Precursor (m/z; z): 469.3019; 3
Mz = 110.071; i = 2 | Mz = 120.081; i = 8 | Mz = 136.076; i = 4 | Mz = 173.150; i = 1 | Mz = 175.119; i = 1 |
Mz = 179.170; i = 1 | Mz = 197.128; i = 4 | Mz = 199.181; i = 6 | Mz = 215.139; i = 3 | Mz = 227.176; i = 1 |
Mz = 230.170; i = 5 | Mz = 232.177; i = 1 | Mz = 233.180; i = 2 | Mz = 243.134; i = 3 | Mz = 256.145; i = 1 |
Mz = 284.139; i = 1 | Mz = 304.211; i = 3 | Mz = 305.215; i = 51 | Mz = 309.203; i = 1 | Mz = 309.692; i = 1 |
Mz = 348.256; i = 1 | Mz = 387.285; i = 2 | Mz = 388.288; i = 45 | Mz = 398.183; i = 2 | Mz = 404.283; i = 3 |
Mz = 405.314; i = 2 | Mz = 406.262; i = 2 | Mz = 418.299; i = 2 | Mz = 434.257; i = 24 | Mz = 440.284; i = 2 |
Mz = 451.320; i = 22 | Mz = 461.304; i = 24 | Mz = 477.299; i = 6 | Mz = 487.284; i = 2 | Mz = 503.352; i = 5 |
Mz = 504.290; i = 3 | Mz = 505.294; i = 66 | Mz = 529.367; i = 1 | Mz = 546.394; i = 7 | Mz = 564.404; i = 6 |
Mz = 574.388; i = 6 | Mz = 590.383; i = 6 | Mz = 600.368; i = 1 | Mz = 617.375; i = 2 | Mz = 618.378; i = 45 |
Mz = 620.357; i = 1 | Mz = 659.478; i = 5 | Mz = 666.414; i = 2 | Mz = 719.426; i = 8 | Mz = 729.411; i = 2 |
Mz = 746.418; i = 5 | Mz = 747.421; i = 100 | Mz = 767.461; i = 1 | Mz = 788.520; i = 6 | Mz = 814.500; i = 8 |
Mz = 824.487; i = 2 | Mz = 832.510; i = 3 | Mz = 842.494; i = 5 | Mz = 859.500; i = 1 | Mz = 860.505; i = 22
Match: no reliable match

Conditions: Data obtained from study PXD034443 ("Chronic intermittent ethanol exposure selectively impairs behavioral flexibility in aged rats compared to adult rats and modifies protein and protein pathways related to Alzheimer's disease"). The sample material stems from Rattus norvegicus. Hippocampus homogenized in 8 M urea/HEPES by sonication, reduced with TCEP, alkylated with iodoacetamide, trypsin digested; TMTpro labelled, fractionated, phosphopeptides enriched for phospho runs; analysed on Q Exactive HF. Recorded for this sample: material: hippocampus; time: young adult (8 weeks old at start); tmt mix: ethanol gavage and water gavage rats; fraction: 5. Peptides were generated by digestion with trypsin. The mass spectrometer used for acquisition was Q Exactive HF.